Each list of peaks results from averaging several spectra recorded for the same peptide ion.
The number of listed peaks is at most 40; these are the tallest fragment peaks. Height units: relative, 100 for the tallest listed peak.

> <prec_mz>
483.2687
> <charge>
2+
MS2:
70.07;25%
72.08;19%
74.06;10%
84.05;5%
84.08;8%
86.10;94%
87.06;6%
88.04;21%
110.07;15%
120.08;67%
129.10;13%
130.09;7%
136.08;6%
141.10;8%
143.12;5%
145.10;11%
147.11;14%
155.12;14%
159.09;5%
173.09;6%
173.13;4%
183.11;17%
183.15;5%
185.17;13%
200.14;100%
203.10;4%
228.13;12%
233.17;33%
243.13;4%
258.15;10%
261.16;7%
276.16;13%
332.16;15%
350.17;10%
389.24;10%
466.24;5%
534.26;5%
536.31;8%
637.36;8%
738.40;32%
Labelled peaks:
74.06,T immonium
84.05,E-H2O immonium
84.08,K-NH3 immonium
86.10,L/I immonium
87.06,a1
120.08,F immonium
129.10,y1-H2O
130.09,y1-NH3
147.11,y1
200.14,a2
203.10,internal TT
228.13,b2
233.17,internal FI-CO
243.13,internal IE
258.15,y2-H2O
261.16,internal FI
276.16,y2
332.16,internal TTF-H2O
350.17,internal TTF
389.24,y3
536.31,y4
637.36,y5
738.40,y6
Sequence: NITTFIEK (99%)
Modifications: none | Formula: C44H72N10O14 | Intensity explained: 72% | Bonds covered: 6 of 7

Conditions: Source organism: Escherichia coli. Fragmentation by HCD.